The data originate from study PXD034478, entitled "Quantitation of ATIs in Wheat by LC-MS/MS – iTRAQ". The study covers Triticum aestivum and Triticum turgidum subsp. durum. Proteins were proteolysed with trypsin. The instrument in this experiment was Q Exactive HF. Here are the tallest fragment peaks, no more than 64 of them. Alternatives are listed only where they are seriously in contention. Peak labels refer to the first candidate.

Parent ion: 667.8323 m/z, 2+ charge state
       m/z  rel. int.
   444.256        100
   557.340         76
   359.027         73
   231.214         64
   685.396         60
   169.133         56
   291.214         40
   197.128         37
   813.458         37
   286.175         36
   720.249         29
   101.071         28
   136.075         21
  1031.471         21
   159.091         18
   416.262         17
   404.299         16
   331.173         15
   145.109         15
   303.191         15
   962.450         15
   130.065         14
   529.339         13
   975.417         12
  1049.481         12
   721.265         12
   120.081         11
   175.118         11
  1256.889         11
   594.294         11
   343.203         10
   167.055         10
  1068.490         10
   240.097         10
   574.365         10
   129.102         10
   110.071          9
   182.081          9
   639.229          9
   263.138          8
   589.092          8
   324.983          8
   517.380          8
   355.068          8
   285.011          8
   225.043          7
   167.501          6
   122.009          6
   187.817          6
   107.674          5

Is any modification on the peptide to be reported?
Yes, the peptide bears an iTRAQ 4-plex tag on the N-terminus and methylthio (MMTS) blocking on C7.

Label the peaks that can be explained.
{"y3": 286.175, "b2": 331.173, "b3": 444.256, "b4": 557.340, "b5": 685.396, "b6": 813.458, "b7": 962.450, "b8": 1049.481, "b8-H2O": 1031.471, "a3": 416.262, "imm Q": 101.071, "cleaved tag": 145.109}

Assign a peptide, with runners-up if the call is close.
(itraq4)-DALLQQC(mmts)SPVA - confident, 99%